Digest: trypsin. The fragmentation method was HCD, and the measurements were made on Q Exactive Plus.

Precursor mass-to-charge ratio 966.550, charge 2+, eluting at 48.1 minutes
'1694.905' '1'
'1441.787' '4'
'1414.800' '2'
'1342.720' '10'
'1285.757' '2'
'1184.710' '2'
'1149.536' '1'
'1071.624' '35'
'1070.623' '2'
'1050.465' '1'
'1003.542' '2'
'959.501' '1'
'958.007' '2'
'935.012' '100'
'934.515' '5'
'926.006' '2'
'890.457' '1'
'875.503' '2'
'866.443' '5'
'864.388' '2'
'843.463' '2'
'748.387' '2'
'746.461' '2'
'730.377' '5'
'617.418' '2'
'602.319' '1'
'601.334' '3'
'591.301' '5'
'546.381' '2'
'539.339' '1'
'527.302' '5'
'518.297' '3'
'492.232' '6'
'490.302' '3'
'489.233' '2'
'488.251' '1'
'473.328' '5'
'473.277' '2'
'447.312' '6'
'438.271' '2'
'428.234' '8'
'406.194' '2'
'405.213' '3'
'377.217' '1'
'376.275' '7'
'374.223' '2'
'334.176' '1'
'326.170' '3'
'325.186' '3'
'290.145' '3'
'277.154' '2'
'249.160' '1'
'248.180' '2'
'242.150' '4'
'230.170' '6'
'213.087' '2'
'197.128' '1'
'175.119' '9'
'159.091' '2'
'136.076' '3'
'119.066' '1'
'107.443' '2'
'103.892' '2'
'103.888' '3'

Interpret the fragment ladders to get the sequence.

The precursor has m/z 966.550 and charge 2+, which gives a neutral mass of 1931.085 Da.

Here is the y series, read from the C-terminus and starting from water plus a proton (19.018):
y1 376.275: +357.257 = K(+229.16)
y2 447.312: +71.037 = A
y3 546.381: +99.069 = V
y4 617.418: +71.037 = A
y5 746.461: +129.043 = E
y6 875.503: +129.042 = E
y8 1071.624: +196.121 = a mass that would fit P + V
y9 1184.710: +113.086 = L/I
y10 1285.757: +101.047 = T
y11 1414.800: +129.043 = E
MH+ - last y ion: 517.29 = a mass that would fit C(+57.02) + K(+229.16)

b series from the N-terminal end, starting value H+ (1.007):
b ion 242.150: +241.143 = a mass that would fit L/I + Q
b ion 405.213: +163.063 = Y
b ion 518.297: +113.084 = L/I
b ion 748.387: +230.090 = a mass that would fit E + T, or M + V

Putting the steps together: (241.143 Da)YLETL(196.121 Da)EEAVAK(tmt). This is not a full sequence. Any L could be I.

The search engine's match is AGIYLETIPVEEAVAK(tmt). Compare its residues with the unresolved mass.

The gap of 241.143 is AGI, calculated 241.143.
The gap of 196.121 is PV, calculated 196.121.
The peptide's calculated mass is 1931.082 Da.

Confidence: 99%
Peak annotations: immonium Y (136.076); tag ion (230.170); b3 (242.150); internal PVE (326.170); internal GIY (334.176); y1 (376.275); a4 (377.217); b4 (405.213); internal YLE (406.194); y2 (447.312); a5 (490.302); b5 (518.297); y3 (546.381); y4 (617.418); b7-H2O (730.377); y5 (746.461); b7 (748.387); b8-H2O (843.463); y6 (875.503); y8 (1071.624); y9 (1184.710); y10 (1285.757); y11 (1414.800)